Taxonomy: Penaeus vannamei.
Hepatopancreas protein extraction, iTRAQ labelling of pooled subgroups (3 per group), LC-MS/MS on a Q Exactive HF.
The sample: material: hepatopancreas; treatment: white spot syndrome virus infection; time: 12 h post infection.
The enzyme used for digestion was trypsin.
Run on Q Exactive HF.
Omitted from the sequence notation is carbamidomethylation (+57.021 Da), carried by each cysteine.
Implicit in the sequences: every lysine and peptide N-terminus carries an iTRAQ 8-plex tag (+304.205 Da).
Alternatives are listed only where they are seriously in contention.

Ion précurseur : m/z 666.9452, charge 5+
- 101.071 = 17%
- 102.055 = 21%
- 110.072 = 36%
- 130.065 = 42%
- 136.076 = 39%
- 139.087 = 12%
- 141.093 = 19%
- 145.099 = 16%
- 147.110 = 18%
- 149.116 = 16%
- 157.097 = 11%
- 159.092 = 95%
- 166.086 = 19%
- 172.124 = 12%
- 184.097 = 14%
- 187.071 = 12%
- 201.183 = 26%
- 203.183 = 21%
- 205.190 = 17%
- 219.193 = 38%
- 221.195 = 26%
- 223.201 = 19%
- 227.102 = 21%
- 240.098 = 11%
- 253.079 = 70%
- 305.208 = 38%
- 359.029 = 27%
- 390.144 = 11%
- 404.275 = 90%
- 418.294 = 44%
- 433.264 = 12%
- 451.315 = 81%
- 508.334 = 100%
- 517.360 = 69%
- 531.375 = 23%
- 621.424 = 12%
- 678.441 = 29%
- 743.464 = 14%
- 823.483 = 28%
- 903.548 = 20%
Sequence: VLPEFDAPAHVGN[Deamidated]GWQWGEEQGLGK, 65%; VLPEFDAPAHVGNGWQWGEEQGLGK at M+1, 5%
Deamidation and a 13C precursor both add about 1 Da.
Precursor neutral mass: 3329.690 Da
Peak identities for the first candidate: imm. Q at 101.071 | imm. E at 102.055 | imm. H at 110.072 | VG internal at 157.097 | imm. W at 159.092 | DA internal at 187.071 | PE internal at 227.102 | cleaved tag at 305.208 | b1 at 404.275 | y1 at 451.315 | y2 at 508.334 | b2 at 517.360 | y3 at 621.424 | y4 at 678.441 | b4 at 743.464